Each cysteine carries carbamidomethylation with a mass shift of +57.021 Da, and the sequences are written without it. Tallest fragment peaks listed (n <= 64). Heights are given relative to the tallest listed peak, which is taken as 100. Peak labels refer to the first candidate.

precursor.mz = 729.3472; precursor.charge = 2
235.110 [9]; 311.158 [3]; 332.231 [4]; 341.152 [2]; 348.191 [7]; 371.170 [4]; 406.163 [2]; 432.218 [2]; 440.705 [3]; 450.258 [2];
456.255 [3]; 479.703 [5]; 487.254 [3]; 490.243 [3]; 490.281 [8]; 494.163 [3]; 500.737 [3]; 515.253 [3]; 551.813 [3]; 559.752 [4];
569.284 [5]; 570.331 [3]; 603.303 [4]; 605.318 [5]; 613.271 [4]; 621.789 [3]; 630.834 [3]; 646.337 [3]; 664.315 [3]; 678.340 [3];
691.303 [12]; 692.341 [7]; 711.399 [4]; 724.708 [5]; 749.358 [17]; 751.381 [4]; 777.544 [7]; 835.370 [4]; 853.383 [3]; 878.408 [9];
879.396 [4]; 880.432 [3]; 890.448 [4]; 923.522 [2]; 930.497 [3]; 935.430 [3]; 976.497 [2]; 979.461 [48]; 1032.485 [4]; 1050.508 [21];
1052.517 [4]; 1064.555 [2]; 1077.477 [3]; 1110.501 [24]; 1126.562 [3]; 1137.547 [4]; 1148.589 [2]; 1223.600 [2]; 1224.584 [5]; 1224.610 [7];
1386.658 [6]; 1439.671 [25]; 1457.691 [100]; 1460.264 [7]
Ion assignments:
mz,ion
490.281,y3 +EK[+86.0368]K
605.318,y4 +D
692.341,y5 +S
749.358,y6 +G
878.408,y7 +E
979.461,y8 +T
1110.501,y9 +M
1223.600,y10 +L
1386.658,y11 +Y
235.110,b2 +AY
348.191,b3 +L
853.383,b8
691.303,b6-H2O
835.370,b8-H2O
1457.691,precursor
Possible sequences:
- AYLMTEGSDEK[+86.0368]K (moderate, 80%)
- AYLMTEGSDEKK[+86.0368] (very weak, 10%)
Positional isomers that this scan does not fully resolve.
Protein: Mitofusin-1 (Mfn1, Q811U4) | Position in protein: 123-134

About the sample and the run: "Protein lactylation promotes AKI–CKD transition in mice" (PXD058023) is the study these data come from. The sample comes from Mus musculus. Recorded for this sample: material: kidney. The digesting enzyme was trypsin. The instrument in this experiment was timsTOF Pro. Peaks come from MaxQuant's processed lists, in which most multiply charged fragments are given as 1+.